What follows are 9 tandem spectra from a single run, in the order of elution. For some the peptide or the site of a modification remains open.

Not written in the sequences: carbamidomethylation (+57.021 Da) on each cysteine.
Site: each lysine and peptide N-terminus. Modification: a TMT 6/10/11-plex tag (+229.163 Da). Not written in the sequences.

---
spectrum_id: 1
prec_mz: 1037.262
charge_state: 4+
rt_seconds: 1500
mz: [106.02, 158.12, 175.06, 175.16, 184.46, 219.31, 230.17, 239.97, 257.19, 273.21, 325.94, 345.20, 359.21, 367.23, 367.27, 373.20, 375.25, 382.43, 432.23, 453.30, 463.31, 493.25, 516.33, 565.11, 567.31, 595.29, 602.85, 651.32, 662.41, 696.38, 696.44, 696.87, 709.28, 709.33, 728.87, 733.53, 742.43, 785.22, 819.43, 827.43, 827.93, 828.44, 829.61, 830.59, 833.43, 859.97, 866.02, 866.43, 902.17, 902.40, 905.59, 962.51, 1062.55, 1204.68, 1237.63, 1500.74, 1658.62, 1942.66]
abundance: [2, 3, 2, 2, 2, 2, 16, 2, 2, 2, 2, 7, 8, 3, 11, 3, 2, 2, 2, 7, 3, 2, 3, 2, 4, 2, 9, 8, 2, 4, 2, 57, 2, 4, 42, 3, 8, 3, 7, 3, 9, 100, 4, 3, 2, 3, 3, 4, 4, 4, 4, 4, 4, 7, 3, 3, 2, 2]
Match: HAEQNGPVDGQGDNPGSQAAEHGADTAVPSDGDKK with an M+2 precursor
Match probability: 0.30
Not ruled out: HAEQNGPVDGQGDN[Deamidated]PGSQAAEHGADTAVPSDGDKK with an M+1 precursor (confidence 0.20); HAEQNGPVDGQ[Deamidated]GDNPGSQAAEHGADTAVPSDGDKK with an M+1 precursor (confidence 0.05); something else (confidence 0.45)
The extra dalton could be deamidation or an isotope peak.
Fragment annotation (best match): intact tag (230.17); b1 (367.23); y2²⁺ (367.27); y4²⁺ (453.30); b3 (567.31); y7²⁺ (602.85); y2 (733.53); y13²⁺ (859.97); b6 (866.43); y4 (905.59); b8 (1062.55); y7 (1204.68)

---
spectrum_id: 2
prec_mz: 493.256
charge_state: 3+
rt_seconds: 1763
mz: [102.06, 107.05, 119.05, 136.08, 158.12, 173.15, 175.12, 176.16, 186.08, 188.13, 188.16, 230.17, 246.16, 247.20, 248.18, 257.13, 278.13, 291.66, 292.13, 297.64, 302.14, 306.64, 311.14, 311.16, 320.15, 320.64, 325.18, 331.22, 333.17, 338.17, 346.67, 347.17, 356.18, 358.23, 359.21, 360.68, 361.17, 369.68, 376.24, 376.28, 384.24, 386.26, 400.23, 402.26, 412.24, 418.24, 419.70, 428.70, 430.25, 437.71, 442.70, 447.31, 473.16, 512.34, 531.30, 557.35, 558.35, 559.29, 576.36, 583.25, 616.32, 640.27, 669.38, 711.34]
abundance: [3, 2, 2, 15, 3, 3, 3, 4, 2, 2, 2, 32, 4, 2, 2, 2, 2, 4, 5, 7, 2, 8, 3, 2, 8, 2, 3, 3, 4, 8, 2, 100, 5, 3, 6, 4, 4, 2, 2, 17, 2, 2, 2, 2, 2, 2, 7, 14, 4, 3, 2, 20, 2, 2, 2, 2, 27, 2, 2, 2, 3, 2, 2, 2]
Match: EAEGVYEAK, carrying an aluminium ion in place of three protons (+23.958 Da) at an undetermined site
Match probability: 0.90
Fragment annotation: imm. E (102.06); imm. Y (136.08); intact tag (230.17); a1 (331.22); b1 (359.21); y1 (376.28); a2 (402.26); b2-H2O (412.24); b2 (430.25); y2 (447.31); internal E[Cation:Al]GVY (473.16); y3-H2O (558.35); y3 (576.36); b3 (583.25); b4 (640.27)

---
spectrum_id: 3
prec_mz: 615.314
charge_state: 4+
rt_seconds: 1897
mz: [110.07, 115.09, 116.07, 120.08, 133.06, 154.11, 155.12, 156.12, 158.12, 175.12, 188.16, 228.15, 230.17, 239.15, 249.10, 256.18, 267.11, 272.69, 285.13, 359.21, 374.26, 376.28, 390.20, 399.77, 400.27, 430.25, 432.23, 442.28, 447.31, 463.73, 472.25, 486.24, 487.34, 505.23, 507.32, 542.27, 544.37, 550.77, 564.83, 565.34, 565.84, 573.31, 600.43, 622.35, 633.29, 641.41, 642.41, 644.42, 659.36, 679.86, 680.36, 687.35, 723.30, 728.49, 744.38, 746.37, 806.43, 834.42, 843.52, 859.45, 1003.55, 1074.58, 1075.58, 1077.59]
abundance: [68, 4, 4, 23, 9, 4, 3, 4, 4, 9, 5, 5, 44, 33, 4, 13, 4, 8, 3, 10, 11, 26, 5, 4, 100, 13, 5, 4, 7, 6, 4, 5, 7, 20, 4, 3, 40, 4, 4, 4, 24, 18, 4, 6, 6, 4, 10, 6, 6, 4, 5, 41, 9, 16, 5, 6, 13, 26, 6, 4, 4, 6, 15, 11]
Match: EAE[Methyl]NFHEDDDVDVRPAK
Match probability: 0.90
Fragment annotation: imm. H (110.07); imm. F (120.08); intact tag (230.17); internal HE-H2O (249.10); internal VR (256.18); internal HE (267.11); y3²⁺ (272.69); internal FH (285.13); b1 (359.21); y1 (376.28); y5²⁺ (400.27); b2 (430.25); y2 (447.31); b6²⁺ (486.24); y7²⁺ (507.32); y12³⁺ (542.27); y3 (544.37); b7²⁺ (550.77); y8²⁺ (564.83); y8²⁺ 13C (565.34); b3 (573.31); y9²⁺ (622.35); a4 (659.36); y10²⁺ (679.86); y10²⁺ 13C (680.36); b4 (687.35); b10²⁺ (723.30); y11²⁺ (744.38); a5 (806.43); b5 (834.42)

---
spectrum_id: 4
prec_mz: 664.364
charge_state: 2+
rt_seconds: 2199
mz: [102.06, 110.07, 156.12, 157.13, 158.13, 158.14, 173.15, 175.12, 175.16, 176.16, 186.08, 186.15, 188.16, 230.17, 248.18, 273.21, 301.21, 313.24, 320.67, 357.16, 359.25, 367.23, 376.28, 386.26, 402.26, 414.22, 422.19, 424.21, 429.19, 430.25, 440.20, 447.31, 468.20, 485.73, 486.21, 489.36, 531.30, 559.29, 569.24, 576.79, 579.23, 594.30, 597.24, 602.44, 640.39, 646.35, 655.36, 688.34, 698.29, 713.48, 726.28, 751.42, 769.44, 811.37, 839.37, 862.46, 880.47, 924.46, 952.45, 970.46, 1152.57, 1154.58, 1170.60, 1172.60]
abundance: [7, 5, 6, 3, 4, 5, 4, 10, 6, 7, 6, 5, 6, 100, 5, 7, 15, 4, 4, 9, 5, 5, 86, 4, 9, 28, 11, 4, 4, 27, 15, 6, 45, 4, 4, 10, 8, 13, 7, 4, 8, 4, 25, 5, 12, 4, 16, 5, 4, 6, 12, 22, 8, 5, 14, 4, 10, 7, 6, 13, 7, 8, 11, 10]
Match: AEEELIK, carrying a calcium ion in place of two protons (+37.947 Da) at an undetermined site
Match probability: 0.90
Fragment annotation: imm. E (102.06); intact tag (230.17); a1 (273.21); b1 (301.21); y1-NH3 (359.25); y1 (376.28); a2 (402.26); b2 (430.25); y2 (489.36); a3 (569.24); b3-H2O (579.23); b3 (597.24); y3 (602.44); parent-H2O²⁺ (655.36); a4 (698.29); y4-H2O (713.48); b4 (726.28); a5 (811.37); b5 (839.37); y5-H2O (880.47); a6 (924.46); b6 (952.45)

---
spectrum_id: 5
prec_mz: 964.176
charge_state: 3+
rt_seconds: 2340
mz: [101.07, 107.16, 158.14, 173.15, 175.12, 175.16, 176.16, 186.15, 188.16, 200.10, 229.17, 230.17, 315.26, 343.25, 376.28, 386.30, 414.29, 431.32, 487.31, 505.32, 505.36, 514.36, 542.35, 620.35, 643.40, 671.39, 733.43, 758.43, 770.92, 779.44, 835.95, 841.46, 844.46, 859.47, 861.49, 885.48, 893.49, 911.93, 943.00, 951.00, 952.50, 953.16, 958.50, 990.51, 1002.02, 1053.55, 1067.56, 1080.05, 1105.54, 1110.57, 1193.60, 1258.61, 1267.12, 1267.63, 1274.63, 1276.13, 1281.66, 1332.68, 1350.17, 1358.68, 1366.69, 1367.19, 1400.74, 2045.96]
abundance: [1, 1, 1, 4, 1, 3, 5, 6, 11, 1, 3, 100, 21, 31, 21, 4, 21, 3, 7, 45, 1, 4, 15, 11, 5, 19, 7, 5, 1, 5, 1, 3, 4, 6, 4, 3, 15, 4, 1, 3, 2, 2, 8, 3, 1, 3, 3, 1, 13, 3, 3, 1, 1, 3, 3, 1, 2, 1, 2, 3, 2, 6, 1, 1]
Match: LAQESTMDVEND[Dehydrated]KQQLDEK
Match probability: 0.85
Not ruled out: something else (confidence 0.15)
Fragment annotation: imm. Q (101.07); internal AQ (200.10); intact tag (230.17); a1 (315.26); b1 (343.25); y1 (376.28); a2 (386.30); b2 (414.29); y2-H2O (487.31); y2 (505.32); a3 (514.36); b3 (542.35); y3 (620.35); a4 (643.40); b4 (671.39); y4 (733.43); b5 (758.43); y9-NH3²⁺ (770.92); y9²⁺ (779.44); b6-H2O (841.46); y5-NH3 (844.46); b6 (859.47); y5 (861.49); y11²⁺ (893.49); y12²⁺ (951.00); parent-NH3³⁺ (958.50); b7 (990.51); b8 (1105.54); y15²⁺ (1110.57); b17²⁺ (1193.60); y18²⁺ (1274.63)

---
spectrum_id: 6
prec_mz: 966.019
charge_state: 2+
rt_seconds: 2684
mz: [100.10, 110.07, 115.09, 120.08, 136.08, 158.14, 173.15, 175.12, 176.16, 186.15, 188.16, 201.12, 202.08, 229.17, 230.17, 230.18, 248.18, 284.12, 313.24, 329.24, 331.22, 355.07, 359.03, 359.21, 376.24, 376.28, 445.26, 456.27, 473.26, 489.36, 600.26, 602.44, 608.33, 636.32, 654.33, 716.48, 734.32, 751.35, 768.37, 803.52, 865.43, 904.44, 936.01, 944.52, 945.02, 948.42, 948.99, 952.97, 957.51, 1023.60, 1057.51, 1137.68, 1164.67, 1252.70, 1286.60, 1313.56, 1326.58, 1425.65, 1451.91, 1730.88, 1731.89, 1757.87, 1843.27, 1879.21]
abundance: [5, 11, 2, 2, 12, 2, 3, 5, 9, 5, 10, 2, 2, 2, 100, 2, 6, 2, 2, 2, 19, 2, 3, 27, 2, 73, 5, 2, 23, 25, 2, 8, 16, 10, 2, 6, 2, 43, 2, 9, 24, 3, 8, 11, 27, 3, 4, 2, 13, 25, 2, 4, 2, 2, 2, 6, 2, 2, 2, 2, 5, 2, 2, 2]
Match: ENYDRGYSNLLK with an M+1 precursor
Match probability: 0.90
Fragment annotation: imm. Y (136.08); internal SN (202.08); intact tag (230.17); a1 (331.22); b1 (359.21); y1 (376.28); a2 (445.26); b2 (473.26); y2 (489.36); y3 (602.44); a3 (608.33); b3 (636.32); y4 (716.48); b4-NH3 (734.32); b4 (751.35); y5 (803.52); y7 (1023.60)

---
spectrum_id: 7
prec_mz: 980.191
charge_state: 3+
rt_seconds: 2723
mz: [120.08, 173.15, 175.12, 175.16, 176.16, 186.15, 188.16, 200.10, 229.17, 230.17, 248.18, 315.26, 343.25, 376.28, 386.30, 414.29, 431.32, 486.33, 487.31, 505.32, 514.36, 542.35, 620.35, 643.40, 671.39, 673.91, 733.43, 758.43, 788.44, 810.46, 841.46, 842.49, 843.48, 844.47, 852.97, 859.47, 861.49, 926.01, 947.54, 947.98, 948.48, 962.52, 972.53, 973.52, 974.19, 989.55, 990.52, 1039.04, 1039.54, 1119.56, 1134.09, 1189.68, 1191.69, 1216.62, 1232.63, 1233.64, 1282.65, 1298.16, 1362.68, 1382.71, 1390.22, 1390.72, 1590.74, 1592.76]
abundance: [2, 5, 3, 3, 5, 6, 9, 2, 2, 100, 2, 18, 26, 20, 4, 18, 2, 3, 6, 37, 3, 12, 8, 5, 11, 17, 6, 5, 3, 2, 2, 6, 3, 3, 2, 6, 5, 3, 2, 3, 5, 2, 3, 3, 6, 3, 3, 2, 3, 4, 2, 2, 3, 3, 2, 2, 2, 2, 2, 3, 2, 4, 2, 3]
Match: no reliable match

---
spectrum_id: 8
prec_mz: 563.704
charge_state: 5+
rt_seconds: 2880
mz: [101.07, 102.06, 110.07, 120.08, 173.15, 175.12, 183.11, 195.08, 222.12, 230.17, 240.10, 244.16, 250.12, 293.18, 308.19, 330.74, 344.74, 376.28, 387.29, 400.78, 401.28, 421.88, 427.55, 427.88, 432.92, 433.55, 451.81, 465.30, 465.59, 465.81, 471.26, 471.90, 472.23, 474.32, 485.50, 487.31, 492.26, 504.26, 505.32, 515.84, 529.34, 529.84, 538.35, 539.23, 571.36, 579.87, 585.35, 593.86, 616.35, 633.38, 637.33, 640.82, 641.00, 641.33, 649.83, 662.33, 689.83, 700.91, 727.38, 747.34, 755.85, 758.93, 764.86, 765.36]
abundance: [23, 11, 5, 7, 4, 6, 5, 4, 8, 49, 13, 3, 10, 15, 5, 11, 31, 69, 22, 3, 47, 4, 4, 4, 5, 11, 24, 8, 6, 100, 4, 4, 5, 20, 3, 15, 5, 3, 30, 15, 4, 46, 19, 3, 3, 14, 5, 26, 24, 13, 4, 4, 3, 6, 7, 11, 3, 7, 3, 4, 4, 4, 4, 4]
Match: TKLEQQVDDLEGSLEQEK and a potassium ion in place of a proton (+37.956 Da), position not fixed by the fragments
Match probability: 0.90
Fragment annotation: imm. Q (101.07); imm. E (102.06); intact tag (230.17); y2-H2O²⁺ (244.16); y3-H2O²⁺ (308.19); b2²⁺ (344.74); y1 (376.28); b3²⁺ (401.28); b4²⁺ (465.81); y2-H2O (487.31); y2 (505.32); b5²⁺ (529.84); b6-NH3²⁺ (585.35); b6²⁺ (593.86); y3-NH3 (616.35); y3 (633.38); b8²⁺ (700.91); y11²⁺ (765.36)

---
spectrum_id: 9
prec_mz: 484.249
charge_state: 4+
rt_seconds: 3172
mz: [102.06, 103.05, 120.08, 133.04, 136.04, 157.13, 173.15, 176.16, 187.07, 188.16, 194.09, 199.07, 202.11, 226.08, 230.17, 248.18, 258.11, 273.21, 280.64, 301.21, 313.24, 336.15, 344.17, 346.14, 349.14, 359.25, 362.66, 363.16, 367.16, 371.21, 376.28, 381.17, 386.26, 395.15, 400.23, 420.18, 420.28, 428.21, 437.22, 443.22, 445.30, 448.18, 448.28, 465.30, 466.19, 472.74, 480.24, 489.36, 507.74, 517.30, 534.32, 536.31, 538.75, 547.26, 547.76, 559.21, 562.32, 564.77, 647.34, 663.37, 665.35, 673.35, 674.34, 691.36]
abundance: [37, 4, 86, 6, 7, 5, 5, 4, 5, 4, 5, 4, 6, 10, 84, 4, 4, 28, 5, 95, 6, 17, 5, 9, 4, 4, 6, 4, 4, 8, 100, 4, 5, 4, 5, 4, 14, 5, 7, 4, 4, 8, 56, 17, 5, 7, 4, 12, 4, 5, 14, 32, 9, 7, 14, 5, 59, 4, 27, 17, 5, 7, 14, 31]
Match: AFNELGEALAECK with an aluminium ion in place of three protons (+23.958 Da); the site is not settled
Match probability: 0.90
Fragment annotation: imm. E (102.06); imm. F (120.08); imm. C(cam) (133.04); internal GE (187.07); intact tag (230.17); internal GEA (258.11); a1 (273.21); b1 (301.21); y3-H2O²⁺ (336.15); y1-NH3 (359.25); y1 (376.28); a2 (420.28); y5-H2O²⁺ (428.21); y5²⁺ (437.22); b2 (448.28); y6²⁺ (472.74); a3 (534.32); y2 (536.31); b3 (562.32); a4 (663.37); b4-H2O (673.35); b4-NH3 (674.34); b4 (691.36)

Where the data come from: The origin of the sample is Mus musculus. Conditions of this sample: strain: C57BL/6 background; material: tibialis anterior muscle; health: mixed: healthy and Duchenne muscular dystrophy models; multiplexed genotypes: wild type, mdx, mdx52 (3 mice each); fraction: IEF fraction 33. Digestion protease: trypsin. Spectra were recorded on Q Exactive using HCD fragmentation.